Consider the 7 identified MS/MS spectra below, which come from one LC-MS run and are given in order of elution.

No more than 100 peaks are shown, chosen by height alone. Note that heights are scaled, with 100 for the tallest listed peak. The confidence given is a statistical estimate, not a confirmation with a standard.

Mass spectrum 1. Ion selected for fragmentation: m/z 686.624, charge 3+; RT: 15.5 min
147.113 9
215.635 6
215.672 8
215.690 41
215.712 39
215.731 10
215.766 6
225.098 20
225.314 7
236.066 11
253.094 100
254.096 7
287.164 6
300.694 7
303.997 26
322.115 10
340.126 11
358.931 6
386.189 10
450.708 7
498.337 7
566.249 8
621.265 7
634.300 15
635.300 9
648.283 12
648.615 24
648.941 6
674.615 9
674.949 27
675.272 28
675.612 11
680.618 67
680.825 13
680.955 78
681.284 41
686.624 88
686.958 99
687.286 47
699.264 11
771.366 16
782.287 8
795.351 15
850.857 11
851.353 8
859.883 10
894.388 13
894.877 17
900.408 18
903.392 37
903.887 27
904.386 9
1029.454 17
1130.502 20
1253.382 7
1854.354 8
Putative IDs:
1. DHSETETQTEEHTEQEK (0.99)
Mods: none
Monoisotopic mass: 2056.8458 Da
Matched intensity: 69%
Cleavages seen: 11 of 16
Order taken from the database: T5-E6, T7-Q8, T13-E16
Fragment matches: b2 (253.094), p+++ 13C (686.958), p+++ (686.624), p-H2O+++ 13C (680.955), p-H2O+++ (680.618), p-H2O+++ 13C2 (681.284), y15++ (903.392), y15++ 13C (903.887), y16+++ 13C (648.615), a2 (225.098), y9 (1130.502), y7 (900.408), y15-NH3++ (894.877), y8 (1029.454), y6 (771.366), y13++ (795.351), y5 (634.300), y15-H2O++ (894.388), y16+++ (648.283), b6 (699.264), b3 (340.126), b3-H2O (322.115), y6++ (386.189), y14++ (859.883), y1 (147.113), y15++ 13C2 (904.386), y5 13C (635.300), b2 13C (254.096), y7++ (450.708), y10-NH3++ (621.265)

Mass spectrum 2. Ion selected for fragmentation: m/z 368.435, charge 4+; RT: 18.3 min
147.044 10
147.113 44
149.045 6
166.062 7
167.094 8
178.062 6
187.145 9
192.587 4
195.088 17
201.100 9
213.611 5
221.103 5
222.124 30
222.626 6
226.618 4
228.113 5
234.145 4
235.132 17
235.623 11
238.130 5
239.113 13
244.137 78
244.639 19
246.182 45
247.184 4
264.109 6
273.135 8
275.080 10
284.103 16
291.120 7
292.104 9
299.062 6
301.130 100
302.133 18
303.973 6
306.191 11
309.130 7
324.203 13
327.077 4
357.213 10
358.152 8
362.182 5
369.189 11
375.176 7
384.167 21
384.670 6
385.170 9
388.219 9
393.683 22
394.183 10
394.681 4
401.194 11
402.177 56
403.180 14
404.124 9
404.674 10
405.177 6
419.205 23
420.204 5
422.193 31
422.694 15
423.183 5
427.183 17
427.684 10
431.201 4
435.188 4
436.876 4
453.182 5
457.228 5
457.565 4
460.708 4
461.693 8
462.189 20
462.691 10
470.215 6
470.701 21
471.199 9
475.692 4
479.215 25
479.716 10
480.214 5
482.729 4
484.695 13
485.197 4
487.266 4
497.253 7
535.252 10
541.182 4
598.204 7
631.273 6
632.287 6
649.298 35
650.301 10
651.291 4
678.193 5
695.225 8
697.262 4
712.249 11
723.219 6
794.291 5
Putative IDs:
1. TDRTEEHLTPGSK (0.90)
Mods: none
Monoisotopic mass: 1469.7110 Da
Matched intensity: 7%
Cleavages seen: 5 of 12
Order taken from the database: D2-H7, L8-T9, P10-G11
Fragment matches: y1 (147.113), y4 (388.219), b6-NH3++ (358.152), y12+++ (457.228), y2 (234.145), y12+++ 13C (457.565), b7++ (435.188), b8-H2O++ (482.729)

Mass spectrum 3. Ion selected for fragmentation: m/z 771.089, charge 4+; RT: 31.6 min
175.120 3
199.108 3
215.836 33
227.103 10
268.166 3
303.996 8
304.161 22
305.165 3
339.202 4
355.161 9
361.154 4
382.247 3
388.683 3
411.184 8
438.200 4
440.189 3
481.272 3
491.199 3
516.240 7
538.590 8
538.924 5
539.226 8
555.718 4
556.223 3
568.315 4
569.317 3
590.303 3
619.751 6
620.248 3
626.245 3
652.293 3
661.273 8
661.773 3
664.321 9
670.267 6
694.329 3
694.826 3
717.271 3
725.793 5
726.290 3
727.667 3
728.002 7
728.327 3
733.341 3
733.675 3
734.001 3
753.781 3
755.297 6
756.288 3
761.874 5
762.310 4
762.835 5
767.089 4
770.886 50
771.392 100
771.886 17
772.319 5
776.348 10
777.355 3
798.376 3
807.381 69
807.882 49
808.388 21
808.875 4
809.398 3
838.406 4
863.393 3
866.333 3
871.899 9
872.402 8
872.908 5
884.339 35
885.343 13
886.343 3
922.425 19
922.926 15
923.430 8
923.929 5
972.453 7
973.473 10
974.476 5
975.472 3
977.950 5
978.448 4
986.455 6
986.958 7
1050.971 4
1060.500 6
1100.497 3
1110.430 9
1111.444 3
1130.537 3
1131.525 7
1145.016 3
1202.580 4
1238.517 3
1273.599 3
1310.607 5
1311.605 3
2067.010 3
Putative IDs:
1. AGDSHASEEPEQTEPEQREPTPYPDER (0.99)
Mods: none
Monoisotopic mass: 3080.3231 Da
Matched intensity: 54%
Cleavages seen: 14 of 26
Order taken from the database: A1-A6, P15-E16, Q17-T21, P22-Y23, P24-D25
Fragment matches: y13++ (807.381), y13++ 13C (807.882), b9 (884.339), y2 (304.161), y13++ 13C2 (808.388), y15++ (922.425), y15++ 13C (922.926), b9 13C (885.343), y6 (776.348), int. EP (227.103), y14++ (871.899), int. PEQ (355.161), b11 (1110.430), y13+++ (538.590), b6 (539.226), b13-H2O++ (661.273), y15++ 13C2 (923.430), y14++ 13C (872.402), y4 (516.240), y16++ 13C (986.958), y16++ (986.455), b8 (755.297), b12++ (619.751), b13++ (670.267), y13+++ 13C (538.924), b14-H2O++ (725.793), y16-NH3++ (977.950), y14++ 13C2 (872.908), y15++ 13C3 (923.929), y16-NH3++ 13C (978.448), b11++ (555.718), y17++ (1050.971), y11++ 13C (694.826), b9 13C2 (886.343), y18+++ 13C (733.675), b7 (626.245), int. PT (199.108), b9-H2O (866.333), y6++ (388.683), y18+++ (733.341), b12++ 13C (620.248), b11++ 13C (556.223), y1 (175.120), y11++ (694.329), y14-NH3++ (863.393), y6 13C (777.355), y2 13C (305.165), y13-H2O++ (798.376), b13-H2O++ 13C (661.773), b10++ (491.199), b14-H2O++ 13C (726.290)

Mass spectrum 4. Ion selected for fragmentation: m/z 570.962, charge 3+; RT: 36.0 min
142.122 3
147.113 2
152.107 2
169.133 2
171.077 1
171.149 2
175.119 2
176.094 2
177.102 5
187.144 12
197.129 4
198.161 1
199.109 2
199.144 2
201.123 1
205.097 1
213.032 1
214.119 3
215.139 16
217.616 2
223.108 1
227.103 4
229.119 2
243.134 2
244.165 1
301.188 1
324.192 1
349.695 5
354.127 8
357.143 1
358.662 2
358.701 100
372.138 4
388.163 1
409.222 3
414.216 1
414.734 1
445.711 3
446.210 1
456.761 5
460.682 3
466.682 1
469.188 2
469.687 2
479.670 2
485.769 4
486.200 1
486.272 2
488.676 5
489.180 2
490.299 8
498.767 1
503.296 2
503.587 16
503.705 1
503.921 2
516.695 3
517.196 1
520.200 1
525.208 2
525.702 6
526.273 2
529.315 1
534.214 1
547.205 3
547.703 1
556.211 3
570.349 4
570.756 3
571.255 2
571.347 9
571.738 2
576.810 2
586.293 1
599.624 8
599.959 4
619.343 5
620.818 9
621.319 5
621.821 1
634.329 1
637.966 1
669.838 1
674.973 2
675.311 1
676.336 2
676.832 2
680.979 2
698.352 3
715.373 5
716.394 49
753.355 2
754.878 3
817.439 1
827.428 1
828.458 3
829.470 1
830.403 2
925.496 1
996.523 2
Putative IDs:
1. ELVEPGKQDPDSLQR (0.90)
Mods: none
Monoisotopic mass: 1709.8584 Da
Matched intensity: 12%
Cleavages seen: 6 of 14
Order taken from the database: E1-L2, V3-E4, P5-Q8, P10-D11, S12-Q14
Fragment matches: a2 (215.139), y11++ (620.818), y11++ 13C (621.319), y6 (715.373), y6-NH3 (698.352), y12-H2O++ (676.336), y1 (175.119), y7 (830.403), y4 (503.296), y12-H2O++ 13C (676.832), b2 (243.134), y11++ 13C2 (621.821), b3-H2O (324.192)

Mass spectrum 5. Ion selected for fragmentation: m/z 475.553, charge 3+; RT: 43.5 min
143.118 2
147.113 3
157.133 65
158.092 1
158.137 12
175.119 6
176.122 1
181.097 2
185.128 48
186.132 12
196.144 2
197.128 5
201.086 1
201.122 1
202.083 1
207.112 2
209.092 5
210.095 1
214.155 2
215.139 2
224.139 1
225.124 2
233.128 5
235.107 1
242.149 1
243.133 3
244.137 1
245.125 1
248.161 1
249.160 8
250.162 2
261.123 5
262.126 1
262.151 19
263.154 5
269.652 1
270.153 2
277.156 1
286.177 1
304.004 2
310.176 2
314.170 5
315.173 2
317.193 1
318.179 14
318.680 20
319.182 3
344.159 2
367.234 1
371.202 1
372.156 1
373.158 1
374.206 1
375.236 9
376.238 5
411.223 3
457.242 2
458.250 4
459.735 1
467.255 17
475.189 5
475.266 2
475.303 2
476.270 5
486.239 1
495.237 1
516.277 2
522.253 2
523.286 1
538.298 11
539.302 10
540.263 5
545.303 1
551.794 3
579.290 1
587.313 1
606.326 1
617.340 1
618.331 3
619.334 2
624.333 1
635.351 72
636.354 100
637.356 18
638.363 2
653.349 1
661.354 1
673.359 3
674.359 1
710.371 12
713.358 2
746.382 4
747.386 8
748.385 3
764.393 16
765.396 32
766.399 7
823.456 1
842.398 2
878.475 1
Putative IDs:
1. SNFSFEDVQHSK (0.90)
Mods: none
Monoisotopic mass: 1423.6368 Da
Matched intensity: 2%
Cleavages seen: 6 of 11
Order taken from the database: S1-N2, F3-S4, D7-Q9, H10-S11
Fragment matches: y1 (147.113), y6 (713.358), y7 (842.398), b2 (202.083), y3 (371.202), y8++ (495.237)
Probable second peptide in the scan: ALEPYISR, charge 2, m/z 474.76; its peaks: y1 (175.119), b2 (185.128), y2 (262.151), b3 (314.170), y3 (375.236), b4 (411.223), y4 (538.298), y5 (635.351), y6 (764.393)

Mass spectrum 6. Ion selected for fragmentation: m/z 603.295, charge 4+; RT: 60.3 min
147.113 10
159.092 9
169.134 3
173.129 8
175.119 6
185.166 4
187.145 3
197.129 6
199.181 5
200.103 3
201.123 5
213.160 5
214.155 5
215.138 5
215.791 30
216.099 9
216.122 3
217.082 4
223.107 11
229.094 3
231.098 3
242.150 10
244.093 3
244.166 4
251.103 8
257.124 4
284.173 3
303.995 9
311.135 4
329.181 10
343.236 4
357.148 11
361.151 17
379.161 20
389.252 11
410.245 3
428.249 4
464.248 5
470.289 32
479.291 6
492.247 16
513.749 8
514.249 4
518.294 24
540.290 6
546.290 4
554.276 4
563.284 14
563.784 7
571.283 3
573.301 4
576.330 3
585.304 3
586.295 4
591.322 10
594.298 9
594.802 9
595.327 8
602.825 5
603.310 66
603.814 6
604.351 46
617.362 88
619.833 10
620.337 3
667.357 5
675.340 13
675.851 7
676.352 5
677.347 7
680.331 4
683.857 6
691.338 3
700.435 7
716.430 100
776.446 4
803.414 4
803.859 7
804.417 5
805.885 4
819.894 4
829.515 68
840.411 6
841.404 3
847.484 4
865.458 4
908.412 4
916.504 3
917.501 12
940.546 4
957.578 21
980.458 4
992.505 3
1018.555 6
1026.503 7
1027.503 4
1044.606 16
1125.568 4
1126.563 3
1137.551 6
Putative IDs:
1. NNQITTEDGAQIVWYHAANHK (0.90)
Mods: none
Monoisotopic mass: 2409.1462 Da
Matched intensity: 14%
Cleavages seen: 12 of 20
Order taken from the database: I4-T5, T6-A10, A17-N19
Fragment matches: y9++ (563.284), y11-NH3++ (675.340), b3 (357.148), y1 (147.113), y10++ (619.833), imm W (159.092), y8++ (513.749), y9++ 13C (563.784), y6 (677.347), y8 (1026.503), y11++ (683.857), y5 (540.290), y7 (840.411), y8 13C (1027.503), y9 (1125.568), y8++ 13C (514.249), y2 (284.173), y9 13C (1126.563), b5 (571.283), y10++ 13C (620.337), b2 (229.094)

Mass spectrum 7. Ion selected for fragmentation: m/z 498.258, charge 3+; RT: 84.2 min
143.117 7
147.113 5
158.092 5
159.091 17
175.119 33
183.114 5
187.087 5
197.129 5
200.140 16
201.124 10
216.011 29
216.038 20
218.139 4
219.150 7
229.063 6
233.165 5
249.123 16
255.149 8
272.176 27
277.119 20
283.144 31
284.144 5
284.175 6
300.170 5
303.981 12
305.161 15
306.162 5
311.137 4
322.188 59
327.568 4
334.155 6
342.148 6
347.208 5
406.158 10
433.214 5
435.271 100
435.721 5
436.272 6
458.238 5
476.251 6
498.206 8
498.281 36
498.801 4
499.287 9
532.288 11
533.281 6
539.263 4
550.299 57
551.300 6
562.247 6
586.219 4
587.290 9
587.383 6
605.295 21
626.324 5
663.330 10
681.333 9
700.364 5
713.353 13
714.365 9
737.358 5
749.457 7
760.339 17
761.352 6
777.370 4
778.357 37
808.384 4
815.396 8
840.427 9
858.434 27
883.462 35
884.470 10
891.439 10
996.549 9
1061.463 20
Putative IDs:
1. YFWIGLSDVQHK (0.90)
Mods: none
Monoisotopic mass: 1491.7510 Da
Matched intensity: 14%
Cleavages seen: 7 of 11
Order taken from the database: Y1-F2, G5-L6, D8-Q10
Fragment matches: y8 (883.462), a2 (283.144), imm W (159.091), y6 (713.353), y8 13C (884.470), y9 (996.549), y2 (284.175), y1 (147.113), y5 (626.324), b2 (311.137)

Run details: The analysed material came from Bos taurus. Sample conditions: material: testes parenchyma. Proteins were digested with trypsin. MS instrument: Q Exactive | fragmentation: HCD.